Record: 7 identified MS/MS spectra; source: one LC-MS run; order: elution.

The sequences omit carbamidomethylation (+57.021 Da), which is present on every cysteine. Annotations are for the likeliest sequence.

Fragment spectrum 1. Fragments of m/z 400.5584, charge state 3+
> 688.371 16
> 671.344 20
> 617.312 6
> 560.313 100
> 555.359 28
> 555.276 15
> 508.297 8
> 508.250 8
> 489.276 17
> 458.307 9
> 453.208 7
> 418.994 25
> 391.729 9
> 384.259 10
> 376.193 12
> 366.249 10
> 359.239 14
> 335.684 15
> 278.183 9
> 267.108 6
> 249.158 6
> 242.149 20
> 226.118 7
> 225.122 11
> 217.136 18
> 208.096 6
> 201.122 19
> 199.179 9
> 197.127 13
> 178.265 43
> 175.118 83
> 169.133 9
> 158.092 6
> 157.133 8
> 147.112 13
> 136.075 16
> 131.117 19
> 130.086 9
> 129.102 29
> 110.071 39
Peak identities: 175.118 is y1, 110.071 is imm(H), 555.359 is y5, 359.239 is y3, 458.307 is y4, 278.183 is y5(2+), 508.250 is b4, 158.092 is y1-NH3, 267.108 is b2
Putative peptide: HELQHPVIAR
P(correct): 99%
Could also be: nothing close
Residues the ladder does not order: H1-E2, L3-Q4, I8-A9

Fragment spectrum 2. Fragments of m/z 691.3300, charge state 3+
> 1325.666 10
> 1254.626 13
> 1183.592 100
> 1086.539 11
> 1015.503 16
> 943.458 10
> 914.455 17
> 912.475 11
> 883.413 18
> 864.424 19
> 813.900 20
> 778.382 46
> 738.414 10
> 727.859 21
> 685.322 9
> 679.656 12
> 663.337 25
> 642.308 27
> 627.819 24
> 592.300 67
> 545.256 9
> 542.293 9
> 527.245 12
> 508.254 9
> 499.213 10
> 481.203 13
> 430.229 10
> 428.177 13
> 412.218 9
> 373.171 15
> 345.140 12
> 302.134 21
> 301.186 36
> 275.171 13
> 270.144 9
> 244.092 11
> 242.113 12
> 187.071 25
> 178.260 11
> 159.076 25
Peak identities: 1183.592 is y12, 592.300 is y12(2+), 778.382 is y16(2+), 301.186 is y3, 642.308 is y6, 187.071 is b2, 159.076 is a2, 663.337 is y14(2+), 627.819 is y13(2+), 727.859 is y15(2+), 302.134 is internal-ATE, 813.900 is y17(2+), 864.424 is y18(2+), 914.455 is y9, 1015.503 is y10, 373.171 is internal-ATEA, 428.177 is b5-H2O, 1254.626 is y13, 527.245 is y5-H2O, 345.140 is b4, 244.092 is b3, 1086.539 is y11, 499.213 is b6-H2O, 1325.666 is y14, 430.229 is y4, 943.458 is y20(2+), 412.218 is y4-H2O, 685.322 is parent-H2O(3+), 508.254 is y10(2+), 270.144 is internal-PAT, 542.293 is internal-PATGSK, 545.256 is y5
Putative peptide: GEGTTATEAAPATGSKPDEPGK
P(correct): 99%
Could also be: nothing close
Residues the ladder does not order: G1-E2, G14-K16, P20-K22

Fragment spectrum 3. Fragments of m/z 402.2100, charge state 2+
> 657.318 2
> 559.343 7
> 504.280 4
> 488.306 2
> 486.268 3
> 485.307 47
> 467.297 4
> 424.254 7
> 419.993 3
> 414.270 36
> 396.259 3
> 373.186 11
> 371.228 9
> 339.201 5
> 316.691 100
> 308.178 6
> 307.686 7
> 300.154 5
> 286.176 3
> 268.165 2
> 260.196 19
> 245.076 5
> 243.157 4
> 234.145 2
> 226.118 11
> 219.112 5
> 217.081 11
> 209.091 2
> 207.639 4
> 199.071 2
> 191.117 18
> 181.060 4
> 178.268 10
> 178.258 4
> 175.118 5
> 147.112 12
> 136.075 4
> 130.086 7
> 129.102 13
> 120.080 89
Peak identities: 260.196 is y2, 129.102 is y1-H2O, 147.112 is y1, 217.081 is a2, 559.343 is y5, 130.086 is y1-NH3, 245.076 is b2, 488.306 is y4
Putative peptide: DEALDIK
P(correct): 90%
Could also be: nothing close
Residues the ladder does not order: D1-E2, L4-D5

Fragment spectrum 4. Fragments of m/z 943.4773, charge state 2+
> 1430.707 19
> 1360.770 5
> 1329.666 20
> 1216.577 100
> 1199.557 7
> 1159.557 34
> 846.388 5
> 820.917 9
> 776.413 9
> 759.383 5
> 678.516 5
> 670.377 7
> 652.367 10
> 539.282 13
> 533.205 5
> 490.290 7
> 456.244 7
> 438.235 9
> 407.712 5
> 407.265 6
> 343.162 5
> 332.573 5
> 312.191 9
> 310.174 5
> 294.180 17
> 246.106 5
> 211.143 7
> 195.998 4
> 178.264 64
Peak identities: 1216.577 is y12, 1159.557 is y11, 1329.666 is y13, 1430.707 is y14, 294.180 is internal-PLT-H2O, 539.282 is b6-H2O, 652.367 is b7-H2O, 312.191 is internal-PLT, 438.235 is b5-H2O, 776.413 is y7, 456.244 is b5, 211.143 is internal-PL, 1199.557 is y12-NH3, 490.290 is y4, 670.377 is b7, 759.383 is y7-NH3, 343.162 is b4, 246.106 is b3
Putative peptide: TGSPLTIGPGNDQSATEIK
P(correct): 90%
Could also be: nothing close
Residues the ladder does not order: T1-S3, P9-D12, Q13-A15, T16-K19

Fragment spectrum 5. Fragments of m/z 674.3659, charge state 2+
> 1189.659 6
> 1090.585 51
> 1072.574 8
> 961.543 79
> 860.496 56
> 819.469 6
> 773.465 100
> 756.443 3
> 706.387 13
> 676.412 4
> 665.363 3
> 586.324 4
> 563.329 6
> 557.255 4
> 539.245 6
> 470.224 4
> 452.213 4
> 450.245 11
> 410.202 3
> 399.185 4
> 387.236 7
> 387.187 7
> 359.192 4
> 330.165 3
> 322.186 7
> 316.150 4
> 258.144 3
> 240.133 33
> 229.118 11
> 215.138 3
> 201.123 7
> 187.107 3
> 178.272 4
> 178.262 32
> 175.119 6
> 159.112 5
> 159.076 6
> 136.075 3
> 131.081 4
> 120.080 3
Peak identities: 773.465 is y6, 961.543 is y8, 860.496 is y7, 1090.585 is y9, 240.133 is b3-H2O, 450.245 is y3, 229.118 is internal-VE, 1072.574 is y9-H2O, 322.186 is y2, 387.187 is b4, 201.123 is internal-VE-CO, 387.236 is y6(2+), 563.329 is y4, 159.076 is b2, 1189.659 is y10, 175.119 is y1, 159.112 is internal-SV-CO, 316.150 is internal-SVE, 359.192 is a4, 557.255 is b6-H2O, 676.412 is y5, 131.081 is a2, 470.224 is b5-H2O, 586.324 is y10-H2O(2+), 120.080 is imm(F), 330.165 is internal-VET, 258.144 is b3, 665.363 is parent-H2O(2+), 187.107 is internal-SV, 756.443 is y6-NH3
Putative peptide: ASVETSPLLQFR
P(correct): 99%
Could also be: nothing close
Residues the ladder does not order: A1-S2

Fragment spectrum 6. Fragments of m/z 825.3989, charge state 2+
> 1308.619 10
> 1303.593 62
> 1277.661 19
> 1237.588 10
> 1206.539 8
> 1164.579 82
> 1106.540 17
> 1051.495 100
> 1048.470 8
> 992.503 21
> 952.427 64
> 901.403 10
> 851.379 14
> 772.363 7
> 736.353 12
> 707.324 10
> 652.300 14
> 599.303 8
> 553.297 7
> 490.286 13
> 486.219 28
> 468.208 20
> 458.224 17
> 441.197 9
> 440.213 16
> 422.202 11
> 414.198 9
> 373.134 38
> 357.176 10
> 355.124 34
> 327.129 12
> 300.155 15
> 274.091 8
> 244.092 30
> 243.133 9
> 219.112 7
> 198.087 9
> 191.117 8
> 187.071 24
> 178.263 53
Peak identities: 1051.495 is y9, 1164.579 is y10, 952.427 is y8, 373.134 is b4, 355.124 is b4-H2O, 244.092 is b3, 486.219 is b5, 187.071 is b2, 468.208 is b5-H2O, 1277.661 is y11, 458.224 is a5, 300.155 is internal-GEI, 851.379 is y7, 490.286 is y4, 736.353 is y6, 357.176 is internal-GGEI, 243.133 is internal-EI, 599.303 is b6
Putative peptide: EGGEIIVTDMDTIEK
P(correct): 99%
Could also be: nothing close
Residues the ladder does not order: E1-G2, M10-D11, T12-K15

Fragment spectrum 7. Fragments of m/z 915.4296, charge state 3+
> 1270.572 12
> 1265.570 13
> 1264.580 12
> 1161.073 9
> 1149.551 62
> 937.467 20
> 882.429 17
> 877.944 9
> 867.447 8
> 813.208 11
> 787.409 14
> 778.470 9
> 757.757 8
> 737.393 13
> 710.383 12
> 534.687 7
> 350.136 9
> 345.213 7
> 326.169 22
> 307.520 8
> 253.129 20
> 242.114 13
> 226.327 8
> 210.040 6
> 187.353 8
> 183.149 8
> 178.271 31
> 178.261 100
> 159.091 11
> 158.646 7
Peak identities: 1149.551 is y10, 326.169 is internal-DPL, 937.467 is y8, 882.429 is b9, 737.393 is y6, 1270.572 is b12, 1264.580 is y11, 710.383 is b7, 159.091 is imm(W)
Putative peptide: THSAVTLGDWSDPLDPDAEAQTVYR
P(correct): 90%
Could also be: nothing close
Residues the ladder does not order: T1-L7, G8-D9, W10-D12, P13-L14, P16-D17, A18-E19, A20-R25

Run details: Digestion was done with trypsin. Tandem mass spectra were obtained on Orbitrap Fusion Lumos by means of HCD fragmentation.